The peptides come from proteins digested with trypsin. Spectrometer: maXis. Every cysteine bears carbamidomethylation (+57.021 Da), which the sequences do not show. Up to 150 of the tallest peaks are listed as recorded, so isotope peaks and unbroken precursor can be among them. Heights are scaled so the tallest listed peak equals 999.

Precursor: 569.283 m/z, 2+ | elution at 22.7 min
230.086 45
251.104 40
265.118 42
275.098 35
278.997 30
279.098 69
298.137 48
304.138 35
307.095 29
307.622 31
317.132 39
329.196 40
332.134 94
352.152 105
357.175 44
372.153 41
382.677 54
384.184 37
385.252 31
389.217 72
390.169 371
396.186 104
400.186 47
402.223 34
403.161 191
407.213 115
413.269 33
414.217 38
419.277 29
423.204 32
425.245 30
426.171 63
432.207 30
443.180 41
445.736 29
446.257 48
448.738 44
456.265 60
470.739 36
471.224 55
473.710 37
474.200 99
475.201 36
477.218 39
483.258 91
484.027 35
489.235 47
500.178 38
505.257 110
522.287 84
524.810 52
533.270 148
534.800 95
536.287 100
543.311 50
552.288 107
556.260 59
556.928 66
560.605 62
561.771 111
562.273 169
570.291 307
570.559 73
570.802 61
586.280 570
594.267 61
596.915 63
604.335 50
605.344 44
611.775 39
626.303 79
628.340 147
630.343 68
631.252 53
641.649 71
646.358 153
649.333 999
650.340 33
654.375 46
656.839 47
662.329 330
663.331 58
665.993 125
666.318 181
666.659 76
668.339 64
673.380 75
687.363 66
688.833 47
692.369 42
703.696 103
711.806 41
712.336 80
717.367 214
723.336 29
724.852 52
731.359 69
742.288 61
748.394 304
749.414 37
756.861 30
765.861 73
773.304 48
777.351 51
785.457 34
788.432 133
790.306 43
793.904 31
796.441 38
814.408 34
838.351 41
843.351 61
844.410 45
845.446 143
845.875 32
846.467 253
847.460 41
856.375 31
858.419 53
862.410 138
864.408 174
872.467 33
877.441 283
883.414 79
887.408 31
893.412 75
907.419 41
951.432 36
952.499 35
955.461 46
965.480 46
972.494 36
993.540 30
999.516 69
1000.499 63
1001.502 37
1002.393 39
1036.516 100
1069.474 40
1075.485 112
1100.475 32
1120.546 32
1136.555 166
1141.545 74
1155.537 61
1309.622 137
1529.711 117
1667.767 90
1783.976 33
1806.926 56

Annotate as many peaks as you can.
y(3) +VDR	389.217
y(4) +Y	552.288
y(5) +P	649.333
y(6) +V	748.394
y(7) +E	877.441
b(3) +M(+15.99)LE	390.169
b(4) +V	489.235
b(5) +P	586.280
y(6)-NH3	731.359
b(3)-H2O	372.153
b(4)-H2O	471.224
y(5)+i	650.340

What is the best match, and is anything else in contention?
1. M(+15.99)LEVPYVDR [99%]

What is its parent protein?
Coagulation factor X (F10, P00742), residues 379 to 387.

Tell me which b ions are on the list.
b3, b4 and b5.